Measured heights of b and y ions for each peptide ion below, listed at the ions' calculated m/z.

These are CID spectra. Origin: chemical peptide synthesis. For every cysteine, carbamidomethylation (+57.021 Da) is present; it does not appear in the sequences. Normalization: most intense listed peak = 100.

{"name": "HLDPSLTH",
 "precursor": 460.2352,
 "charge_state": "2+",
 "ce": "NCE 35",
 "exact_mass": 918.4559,
 "mzs": [156.077, 251.150, 257.124, 277.650, 366.177, 370.208, 382.701, 391.706, 550.262, 554.293, 663.346, 669.320, 764.394, 782.404],
 "intensities": [44.0, 60.0, 15.0, 1.0, 69.0, 3.0, 8.0, 3.0, 3.0, 100.0, 14.0, 56.0, 46.0, 21.0],
 "ann": ["y1", "b2", "y2", "y5(2+)", "b3", "y3", "b7(2+)", "y7(2+)", "b5", "y5", "b6", "y6", "b7", "y7"]}

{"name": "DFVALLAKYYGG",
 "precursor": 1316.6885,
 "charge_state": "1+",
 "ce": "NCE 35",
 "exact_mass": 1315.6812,
 "mzs": [433.208, 459.187, 546.292, 587.282, 658.320, 659.376, 730.413, 771.404, 858.508, 884.488, 955.525, 1021.572, 1054.593, 1184.635, 1201.662, 1241.656],
 "intensities": [3.0, 1.0, 12.0, 11.0, 10.0, 24.0, 37.0, 5.0, 6.0, 4.0, 5.0, 100.0, 1.0, 85.0, 8.0, 19.0],
 "ann": ["b4", "y4", "b5", "y5", "y6", "b6", "b7", "y7", "b8", "y8", "y9", "b9", "y10", "b10", "y11", "b11"]}

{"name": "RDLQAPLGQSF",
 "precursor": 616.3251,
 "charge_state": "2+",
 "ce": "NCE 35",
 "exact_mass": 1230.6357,
 "mzs": [253.118, 272.135, 381.177, 385.219, 397.730, 426.240, 438.198, 490.270, 513.278, 533.786, 551.282, 584.315, 648.335, 681.368, 719.372, 794.452, 847.431, 851.473, 979.532, 1066.564],
 "intensities": [17.0, 2.0, 2.0, 3.0, 1.0, 1.0, 5.0, 11.0, 30.0, 75.0, 2.0, 100.0, 84.0, 2.0, 24.0, 28.0, 2.0, 8.0, 35.0, 3.0],
 "ann": ["y2", "b2", "y3", "b3", "b7(2+)", "b8(2+)", "y4", "b9(2+)", "b4", "b10(2+)", "y5", "b5", "y6", "b6", "y7", "b7", "y8", "b8", "b9", "b10"]}

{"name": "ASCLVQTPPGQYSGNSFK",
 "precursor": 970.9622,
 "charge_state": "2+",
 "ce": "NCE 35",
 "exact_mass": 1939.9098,
 "mzs": [432.191, 495.256, 531.260, 552.278, 639.310, 641.807, 659.318, 760.366, 802.373, 857.419, 891.928, 930.432, 935.444, 954.471, 987.453, 1084.506, 1139.551, 1181.559, 1282.606, 1302.615, 1410.665, 1509.733],
 "intensities": [2.0, 1.0, 8.0, 1.0, 4.0, 2.0, 4.0, 23.0, 3.0, 2.0, 2.0, 4.0, 3.0, 3.0, 1.0, 4.0, 2.0, 100.0, 19.0, 2.0, 9.0, 3.0],
 "ann": ["b4", "y4", "b5", "y5", "y6", "y12(2+)", "b6", "b7", "y7", "b8", "y16(2+)", "y8", "y17(2+)", "b9", "y9", "y10", "b11", "y11", "y12", "b12", "y13", "y14"]}

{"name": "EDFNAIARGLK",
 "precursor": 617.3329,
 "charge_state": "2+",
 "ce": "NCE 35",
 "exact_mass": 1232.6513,
 "mzs": [245.077, 260.197, 317.218, 329.224, 364.742, 392.145, 421.764, 459.227, 473.319, 487.738, 495.298, 506.188, 544.357, 552.812, 577.225, 657.441, 690.309, 728.478, 761.346, 842.521, 917.448, 974.469, 989.589, 1087.553],
 "intensities": [8.0, 2.0, 7.0, 1.0, 4.0, 2.0, 7.0, 2.0, 13.0, 13.0, 100.0, 4.0, 50.0, 32.0, 17.0, 42.0, 9.0, 30.0, 4.0, 19.0, 8.0, 17.0, 6.0, 27.0],
 "ann": ["b2", "y2", "y3", "y6(2+)", "y7(2+)", "b3", "y8(2+)", "b8(2+)", "y4", "b9(2+)", "y9(2+)", "b4", "y5", "y10(2+)", "b5", "y6", "b6", "y7", "b7", "y8", "b8", "b9", "y9", "b10"]}

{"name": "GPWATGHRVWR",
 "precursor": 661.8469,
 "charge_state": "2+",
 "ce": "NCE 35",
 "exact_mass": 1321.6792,
 "mzs": [341.161, 354.167, 361.198, 377.217, 405.728, 412.198, 432.217, 456.252, 460.267, 481.751, 491.770, 513.246, 570.267, 574.791, 584.810, 616.368, 633.336, 707.326, 753.427, 810.448, 863.427, 911.496, 962.495, 982.533, 1148.575, 1168.612],
 "intensities": [35.0, 2.0, 26.0, 4.0, 11.0, 21.0, 13.0, 18.0, 48.0, 20.0, 32.0, 19.0, 21.0, 30.0, 41.0, 35.0, 93.0, 16.0, 17.0, 18.0, 36.0, 14.0, 37.0, 11.0, 100.0, 3.0],
 "ann": ["b3", "b7(2+)", "y2", "y5(2+)", "y6(2+)", "b4", "b8(2+)", "y7(2+)", "y3", "b9(2+)", "y8(2+)", "b5", "b6", "b10(2+)", "y9(2+)", "y4", "y10(2+)", "b7", "y5", "y6", "b8", "y7", "b9", "y8", "b10", "y9"]}